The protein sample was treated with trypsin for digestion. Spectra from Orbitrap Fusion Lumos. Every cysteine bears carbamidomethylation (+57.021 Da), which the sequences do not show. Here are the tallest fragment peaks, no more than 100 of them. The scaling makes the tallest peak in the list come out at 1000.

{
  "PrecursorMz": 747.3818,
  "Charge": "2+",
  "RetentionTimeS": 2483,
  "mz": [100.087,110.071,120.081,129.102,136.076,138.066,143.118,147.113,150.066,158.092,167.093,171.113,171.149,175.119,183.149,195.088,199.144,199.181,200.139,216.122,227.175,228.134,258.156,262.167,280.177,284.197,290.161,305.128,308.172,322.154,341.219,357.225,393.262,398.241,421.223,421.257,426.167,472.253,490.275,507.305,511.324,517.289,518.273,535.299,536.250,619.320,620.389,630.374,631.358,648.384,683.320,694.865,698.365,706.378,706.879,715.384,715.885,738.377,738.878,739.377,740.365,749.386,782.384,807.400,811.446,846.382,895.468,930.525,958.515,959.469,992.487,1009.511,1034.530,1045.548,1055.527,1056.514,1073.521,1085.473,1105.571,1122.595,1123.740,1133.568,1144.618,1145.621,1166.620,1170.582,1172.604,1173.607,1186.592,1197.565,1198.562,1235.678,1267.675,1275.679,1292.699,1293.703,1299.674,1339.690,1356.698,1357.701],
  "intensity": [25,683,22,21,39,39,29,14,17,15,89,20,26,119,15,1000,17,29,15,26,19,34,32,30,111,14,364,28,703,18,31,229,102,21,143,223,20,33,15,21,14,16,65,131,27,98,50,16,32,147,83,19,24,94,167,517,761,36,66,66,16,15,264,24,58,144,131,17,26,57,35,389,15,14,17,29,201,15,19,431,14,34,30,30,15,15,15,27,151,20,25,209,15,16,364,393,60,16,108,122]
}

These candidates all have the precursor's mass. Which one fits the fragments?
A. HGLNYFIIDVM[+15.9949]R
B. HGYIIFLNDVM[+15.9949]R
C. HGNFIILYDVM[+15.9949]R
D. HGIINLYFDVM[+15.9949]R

Which one? D, HGIINLYFDVM[+15.9949]R. Tally of matched b and y ions: 12 for A, 10 for B, 10 for C and 18 for D.

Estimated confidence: high, 99%
Peak assignments: {"110.07": "imm H", "120.08": "imm F", "136.08": "imm Y", "143.12": "int. GI-CO", "158.09": "y1-NH3", "167.09": "a2", "171.11": "int. GI", "175.12": "y1", "195.09": "b2", "199.18": "int. II-CO", "200.14": "int. IN-CO", "227.18": "int. II", "228.13": "int. IN", "258.16": "y2-CH4SO", "280.18": "a3", "284.20": "int. GII", "290.16": "b3-H2O", "305.13": "y2-NH3", "308.17": "b3", "322.15": "y2", "341.22": "int. IIN", "357.23": "y3-CH4SO", "393.26": "a4", "398.24": "int. GIIN", "421.22": "y3", "421.26": "b4", "426.17": "int. YFD", "472.25": "y4-CH4SO", "507.31": "a5", "517.29": "b5-H2O", "518.27": "b5-NH3", "535.30": "b5", "536.25": "y4", "619.32": "y5-CH4SO", "620.39": "a6", "630.37": "b6-H2O", "631.36": "b6-NH3", "648.38": "b6", "683.32": "y5", "715.38": "precursor-CH4SO^2+", "715.89": "precursor-CH4SO^2+ isotope", "738.38": "precursor-H2O^2+", "782.38": "y6-CH4SO", "811.45": "b7", "846.38": "y6", "895.47": "y7-CH4SO", "930.53": "a8", "958.52": "b8", "959.47": "y7", "1009.51": "y8-CH4SO", "1055.53": "b9-H2O", "1056.51": "b9-NH3", "1122.60": "y9-CH4SO", "1144.62": "a10", "1145.62": "a10 isotope", "1172.60": "b10", "1186.59": "y9", "1235.68": "y10-CH4SO", "1292.70": "y11-CH4SO", "1293.70": "y11-CH4SO isotope", "1299.67": "y10", "1356.70": "y11", "1357.70": "y11 isotope"}